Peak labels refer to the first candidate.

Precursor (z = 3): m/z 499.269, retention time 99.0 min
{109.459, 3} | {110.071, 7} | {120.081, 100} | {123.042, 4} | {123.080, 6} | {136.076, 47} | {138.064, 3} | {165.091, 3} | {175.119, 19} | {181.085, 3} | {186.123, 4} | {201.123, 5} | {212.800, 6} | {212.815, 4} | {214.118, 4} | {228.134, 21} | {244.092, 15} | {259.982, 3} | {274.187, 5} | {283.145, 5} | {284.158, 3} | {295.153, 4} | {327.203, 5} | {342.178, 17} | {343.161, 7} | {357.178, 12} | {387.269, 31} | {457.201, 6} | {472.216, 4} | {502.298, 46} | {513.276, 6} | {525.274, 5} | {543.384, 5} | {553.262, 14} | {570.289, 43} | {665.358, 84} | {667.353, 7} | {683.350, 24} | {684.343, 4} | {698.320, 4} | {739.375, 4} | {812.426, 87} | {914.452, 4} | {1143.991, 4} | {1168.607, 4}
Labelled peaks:
| m/z | ion |
|---|---|
| 175.119 | y1 |
| 274.187 | y2 |
| 387.269 | y3 |
| 502.298 | y4 |
| 665.358 | y5 |
| 812.426 | y6 |
| 1168.607 | y9 |
| 228.134 | b2 |
| 327.203 | b3 |
| 570.289 | b5 |
| 553.262 | b5-NH3 |
| 186.123 | int NV-CO |
| 214.118 | int NV |
| 244.092 | int NE |
| 343.161 | int VNE |
| 357.178 | int NEI |
| 457.201 | int NVNE |
| 120.081 | imm(F) |
| 136.076 | imm(Y) |
Leading candidate: INVNEIFYDLVR isolated at M+1
Certainty: 90%
Alternative assignments: n/a
Molecular formula: C69H107N17O20 | Theoretical neutral mass: 1493.7878 Da | Intensity explained: 79% | Backbone bonds with an ion: 9 of 11

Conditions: This one is from Homo sapiens. The sample: material: lung tissue; clinical group: adjacent non-malignant lung tissue; method: nanoLC-MS/MS, Q Exactive Plus, data-dependent, label-free. Proteins were digested with trypsin. Which fragmentation method? HCD.